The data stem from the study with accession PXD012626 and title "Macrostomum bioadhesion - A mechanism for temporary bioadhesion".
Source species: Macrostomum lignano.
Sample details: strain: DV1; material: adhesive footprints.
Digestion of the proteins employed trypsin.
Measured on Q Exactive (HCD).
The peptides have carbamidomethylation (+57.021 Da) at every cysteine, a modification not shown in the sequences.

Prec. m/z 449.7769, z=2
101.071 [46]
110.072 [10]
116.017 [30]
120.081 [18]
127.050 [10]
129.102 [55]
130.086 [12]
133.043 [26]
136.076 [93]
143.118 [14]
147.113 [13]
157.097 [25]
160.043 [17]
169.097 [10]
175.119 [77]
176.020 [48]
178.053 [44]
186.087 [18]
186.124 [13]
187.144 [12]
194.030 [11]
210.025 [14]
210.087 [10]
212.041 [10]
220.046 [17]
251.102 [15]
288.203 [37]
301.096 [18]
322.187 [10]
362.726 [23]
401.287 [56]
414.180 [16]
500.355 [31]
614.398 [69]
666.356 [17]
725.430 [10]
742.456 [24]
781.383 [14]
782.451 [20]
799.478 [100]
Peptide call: VGQNVIIR
Confidence: 99%
Calculated mass: 897.5396 Da
Backbone bonds with an ion: 7 of 7
Order not shown by the fragments: none
Peak annotations:
799.478,y7
175.119,y1
614.398,y5
401.287,y3
129.102,a2
101.071,immonium Q
288.203,y2
500.355,y4
157.097,b2
742.456,y6
782.451,y7-NH3
186.087,int GQ
725.430,y6-NH3